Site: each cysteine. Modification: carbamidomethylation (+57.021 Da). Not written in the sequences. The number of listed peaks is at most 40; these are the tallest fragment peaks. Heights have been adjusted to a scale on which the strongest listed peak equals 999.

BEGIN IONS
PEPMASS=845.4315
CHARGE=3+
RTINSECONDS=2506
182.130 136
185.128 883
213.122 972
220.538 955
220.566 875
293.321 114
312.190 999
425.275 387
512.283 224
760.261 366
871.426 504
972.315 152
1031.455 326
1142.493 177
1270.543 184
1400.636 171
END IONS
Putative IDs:
* [Acetyl]-GLVLIAFSQYLQQCPFDEHVK - 40%
Neutral mass: 2533.273 Da
Identified fragments: {"y4": 512.283, "y7": 871.426, "y8": 1031.455, "b2": 213.122, "b3": 312.190, "b4": 425.275, "y9-NH3": 1142.493, "y10-NH3": 1270.543, "a2": 185.128}

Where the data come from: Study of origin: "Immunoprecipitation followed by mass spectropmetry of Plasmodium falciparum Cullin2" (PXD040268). Taxon: Plasmodium falciparum 3D7. Sample conditions: material: asexual blood-stage parasites (saponin-isolated); extract: anti-HA immunoprecipitate. Digest: trypsin. Instrument used: Q Exactive HF. Fragmentation used: HCD.